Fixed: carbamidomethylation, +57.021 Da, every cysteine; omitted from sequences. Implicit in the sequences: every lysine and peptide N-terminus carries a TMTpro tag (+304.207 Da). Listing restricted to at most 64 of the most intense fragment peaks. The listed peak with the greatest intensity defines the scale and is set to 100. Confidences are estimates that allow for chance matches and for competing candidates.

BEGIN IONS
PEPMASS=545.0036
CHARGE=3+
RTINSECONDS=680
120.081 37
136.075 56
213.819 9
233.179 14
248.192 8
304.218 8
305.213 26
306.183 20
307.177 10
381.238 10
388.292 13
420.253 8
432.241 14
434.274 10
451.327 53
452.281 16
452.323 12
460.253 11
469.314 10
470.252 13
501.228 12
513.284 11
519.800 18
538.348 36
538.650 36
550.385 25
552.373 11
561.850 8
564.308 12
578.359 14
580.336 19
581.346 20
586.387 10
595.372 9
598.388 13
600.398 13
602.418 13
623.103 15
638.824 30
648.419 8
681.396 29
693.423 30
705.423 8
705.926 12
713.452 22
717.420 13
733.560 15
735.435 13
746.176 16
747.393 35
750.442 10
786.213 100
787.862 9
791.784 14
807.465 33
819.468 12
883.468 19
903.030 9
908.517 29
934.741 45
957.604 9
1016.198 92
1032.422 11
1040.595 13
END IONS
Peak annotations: 120.08 (imm(F)), 136.08 (imm(Y)), 305.21 (tag ion), 452.28 (b1), 550.39 (y2), 580.34 (b2), 693.42 (b3), 713.45 (y3), 807.47 (b4)
Best hit: FQINIYVK (0.99)
Mods: only the fixed ones
Molecular formula: C66[13C]14H127N13[15N]4O18
Mass error: -0.4 ppm
Cleavages seen: 6 of 7
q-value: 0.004
Species: Homo sapiens
Precursor neutral mass: 1631.989 Da
Order not fixed by the main ion series: V7-K8

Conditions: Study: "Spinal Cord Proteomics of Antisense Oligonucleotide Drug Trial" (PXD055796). Source species: Homo sapiens. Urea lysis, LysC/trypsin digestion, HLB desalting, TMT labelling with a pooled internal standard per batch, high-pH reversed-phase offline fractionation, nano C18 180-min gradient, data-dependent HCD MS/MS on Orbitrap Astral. Sample conditions: run type: fraction series; material: spinal cord tissue; extract: high-pH reversed-phase peptide fraction; fraction: 43. The enzyme used for digestion was trypsin. MS2 spectra: HCD, acquired on Orbitrap Astral.